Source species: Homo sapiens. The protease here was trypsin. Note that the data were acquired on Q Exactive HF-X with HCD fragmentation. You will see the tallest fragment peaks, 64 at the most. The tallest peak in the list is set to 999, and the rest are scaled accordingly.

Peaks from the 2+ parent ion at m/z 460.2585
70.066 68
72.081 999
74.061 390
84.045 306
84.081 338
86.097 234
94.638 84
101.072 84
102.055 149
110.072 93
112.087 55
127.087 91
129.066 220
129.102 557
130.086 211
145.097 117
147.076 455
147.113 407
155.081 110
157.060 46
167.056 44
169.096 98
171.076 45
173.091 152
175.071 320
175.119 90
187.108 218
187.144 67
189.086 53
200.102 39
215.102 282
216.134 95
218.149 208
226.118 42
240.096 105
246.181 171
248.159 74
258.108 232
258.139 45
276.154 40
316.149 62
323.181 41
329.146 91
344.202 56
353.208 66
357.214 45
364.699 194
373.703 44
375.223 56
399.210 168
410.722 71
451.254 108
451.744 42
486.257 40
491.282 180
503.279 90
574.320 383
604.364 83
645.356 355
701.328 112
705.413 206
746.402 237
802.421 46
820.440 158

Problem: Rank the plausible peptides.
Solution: VDTLSKEK - high, 99%

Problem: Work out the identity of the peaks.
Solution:
- imm(V), 72.081
- imm(T), 74.061
- imm(E-H2O), 84.045
- imm(K-NH3), 84.081
- imm(L/I), 86.097
- imm(E), 102.055
- y1-H2O, 129.102
- y1-NH3, 130.086
- y1, 147.113
- a2, 187.108
- b2, 215.102
- y2, 276.154
- b3, 316.149
- y6-H2O²⁺, 344.202
- y6²⁺, 353.208
- y7²⁺, 410.722
- precursor-H2O²⁺, 451.254
- precursor-NH3²⁺, 451.744
- y4, 491.282
- y5, 604.364
- y6, 705.413
- y7-H2O, 802.421
- y7, 820.440
Likely also present: SSTAAQEVK, 2+, precursor 460.74. Ions: b2 175.071, y2 246.181, y3 375.223, y4 503.279, y5 574.320, y6 645.356, y7 746.402